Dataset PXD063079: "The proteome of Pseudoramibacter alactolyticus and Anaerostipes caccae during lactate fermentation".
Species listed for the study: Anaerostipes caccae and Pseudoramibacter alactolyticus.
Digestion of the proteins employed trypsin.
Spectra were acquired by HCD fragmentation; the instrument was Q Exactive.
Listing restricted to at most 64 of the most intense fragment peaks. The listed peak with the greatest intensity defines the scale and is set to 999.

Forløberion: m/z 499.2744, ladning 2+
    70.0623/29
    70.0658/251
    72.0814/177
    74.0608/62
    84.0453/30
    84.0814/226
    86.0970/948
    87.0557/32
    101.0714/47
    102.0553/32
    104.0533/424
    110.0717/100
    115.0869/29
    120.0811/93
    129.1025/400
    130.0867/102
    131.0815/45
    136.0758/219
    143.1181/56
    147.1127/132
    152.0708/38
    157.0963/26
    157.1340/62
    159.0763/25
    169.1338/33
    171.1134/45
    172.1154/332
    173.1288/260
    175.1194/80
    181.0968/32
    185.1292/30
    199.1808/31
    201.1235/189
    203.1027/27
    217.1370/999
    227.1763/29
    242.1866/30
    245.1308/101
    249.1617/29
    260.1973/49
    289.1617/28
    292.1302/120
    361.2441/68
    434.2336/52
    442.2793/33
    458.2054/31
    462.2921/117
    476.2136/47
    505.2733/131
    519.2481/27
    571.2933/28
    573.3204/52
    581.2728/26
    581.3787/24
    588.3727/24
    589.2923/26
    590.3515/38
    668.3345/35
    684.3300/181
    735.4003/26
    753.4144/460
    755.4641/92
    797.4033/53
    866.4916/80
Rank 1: MIYQTTIK
Confidence: 0.99
Runners-up: none
PTMs: none; Elemental formula: C45H76N10O13S; Error: +2.8 ppm; Explained intensity: 62%; Bonds covered: 7 of 7; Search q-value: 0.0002; Protein: PTS system, glucitol/sorbitol-specific, IIA component (ANACAC_00267, B0M9P5); Order not shown by the fragments: none
Fragment matches: immonium T = 74.0608; immonium Q-NH3 = 84.0453; immonium K-NH3 = 84.0814; immonium L/I = 86.0970; immonium Q = 101.0714; immonium M = 104.0533; y(1)-H2O = 129.1025; y(1)-NH3 = 130.0867; immonium Y = 136.0758; y(1) = 147.1127; int. TT = 203.1027; a(2) = 217.1370; y(2)-H2O = 242.1866; b(2) = 245.1308; y(2) = 260.1973; int. YQ = 292.1302; y(3) = 361.2441; y(4) = 462.2921; y(5)-NH3 = 573.3204; y(5) = 590.3515; y(6)-H2O = 735.4003; y(6) = 753.4144; y(7) = 866.4916